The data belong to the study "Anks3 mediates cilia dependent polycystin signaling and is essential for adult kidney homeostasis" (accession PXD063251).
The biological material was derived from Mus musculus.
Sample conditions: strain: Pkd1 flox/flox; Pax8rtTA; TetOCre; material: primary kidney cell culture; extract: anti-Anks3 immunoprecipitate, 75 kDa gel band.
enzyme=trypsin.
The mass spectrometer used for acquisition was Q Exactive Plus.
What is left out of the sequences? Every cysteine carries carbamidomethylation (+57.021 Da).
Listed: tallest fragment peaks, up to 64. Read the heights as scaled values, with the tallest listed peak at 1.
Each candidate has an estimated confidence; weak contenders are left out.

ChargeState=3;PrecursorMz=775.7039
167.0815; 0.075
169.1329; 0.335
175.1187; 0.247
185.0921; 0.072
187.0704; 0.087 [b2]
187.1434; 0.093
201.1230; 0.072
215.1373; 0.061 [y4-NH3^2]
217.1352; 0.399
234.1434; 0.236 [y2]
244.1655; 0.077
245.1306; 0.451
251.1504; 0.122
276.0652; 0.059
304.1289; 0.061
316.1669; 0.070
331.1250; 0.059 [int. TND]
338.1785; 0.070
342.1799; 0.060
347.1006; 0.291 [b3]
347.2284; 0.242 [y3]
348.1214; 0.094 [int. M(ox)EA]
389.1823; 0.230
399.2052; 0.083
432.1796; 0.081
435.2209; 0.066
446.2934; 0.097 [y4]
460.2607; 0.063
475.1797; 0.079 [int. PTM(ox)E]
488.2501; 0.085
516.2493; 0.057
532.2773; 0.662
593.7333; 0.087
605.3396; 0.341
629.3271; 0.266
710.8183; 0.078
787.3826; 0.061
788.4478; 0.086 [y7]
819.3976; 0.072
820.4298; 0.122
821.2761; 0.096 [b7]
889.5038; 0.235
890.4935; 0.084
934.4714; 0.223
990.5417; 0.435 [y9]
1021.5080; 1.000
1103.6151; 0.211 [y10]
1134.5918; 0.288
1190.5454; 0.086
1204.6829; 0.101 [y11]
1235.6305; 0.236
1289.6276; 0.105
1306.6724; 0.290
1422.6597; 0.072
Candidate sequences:
  ADCPTM(ox)EAQTTLTTNDIVISK (prob. 0.99)
Elemental formula: C95H161N25O38S2 | Monoisotopic mass: 2324.0876 Da | Mass error: +1.0 ppm | Explained intensity: 23% | Cleavages seen: 10 of 20 | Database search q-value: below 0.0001 | Protein: Protein Red (Ik, Q9Z1M8) | Residues: 261-281 | Organism: Mus musculus | Measured neutral mass: 2324.090 Da
Probably co-isolated: LMATLSNTNPSFVR (2+, m/z 775.90): 175.1187: y1; 245.1306: b2; 316.1669: b3; 605.3396: y5; 820.4298: y7; 934.4714: y8; 1021.5080: y9; 1134.5918: y10; 1235.6305: y11; 1306.6724: y12